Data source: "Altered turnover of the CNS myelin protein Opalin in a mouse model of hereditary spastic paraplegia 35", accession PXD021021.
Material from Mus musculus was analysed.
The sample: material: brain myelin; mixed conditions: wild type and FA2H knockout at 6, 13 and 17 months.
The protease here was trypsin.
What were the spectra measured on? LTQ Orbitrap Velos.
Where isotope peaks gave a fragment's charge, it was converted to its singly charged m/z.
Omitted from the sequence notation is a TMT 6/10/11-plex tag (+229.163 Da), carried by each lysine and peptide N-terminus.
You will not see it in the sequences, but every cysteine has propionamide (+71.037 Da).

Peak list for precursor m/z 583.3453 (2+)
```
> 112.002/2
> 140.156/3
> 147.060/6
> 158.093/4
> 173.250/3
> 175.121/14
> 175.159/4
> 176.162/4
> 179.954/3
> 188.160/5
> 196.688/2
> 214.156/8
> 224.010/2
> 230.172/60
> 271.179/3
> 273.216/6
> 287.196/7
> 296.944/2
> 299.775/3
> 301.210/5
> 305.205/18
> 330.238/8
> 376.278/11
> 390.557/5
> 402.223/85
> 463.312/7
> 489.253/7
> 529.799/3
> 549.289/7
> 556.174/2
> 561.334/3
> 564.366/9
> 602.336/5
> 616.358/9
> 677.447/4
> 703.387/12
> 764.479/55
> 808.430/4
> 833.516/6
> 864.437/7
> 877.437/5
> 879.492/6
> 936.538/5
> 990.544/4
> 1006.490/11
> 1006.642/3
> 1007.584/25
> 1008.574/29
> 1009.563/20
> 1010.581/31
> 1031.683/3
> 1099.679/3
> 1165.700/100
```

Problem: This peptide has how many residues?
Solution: Length: 7 residues.

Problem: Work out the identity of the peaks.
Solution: y1 376.278; y2 463.312; y3 564.366; y4 677.447; y5 764.479; y6 879.492; b1 287.196; b2 402.223; b3 489.253; b4 602.336; b5 703.387; p 1165.700; tag ion 230.172

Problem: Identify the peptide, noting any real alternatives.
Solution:
  GN(deam)SLTSK - very high, 99%

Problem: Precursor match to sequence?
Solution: The computed m/z is 583.3451; the error is therefore +0.4 ppm.

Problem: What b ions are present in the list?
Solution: b1, b2, b3, b4 and b5.

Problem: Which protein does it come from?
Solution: Ras GTPase-activating protein 3 (Rasa3, Q60790), residues 372 to 378.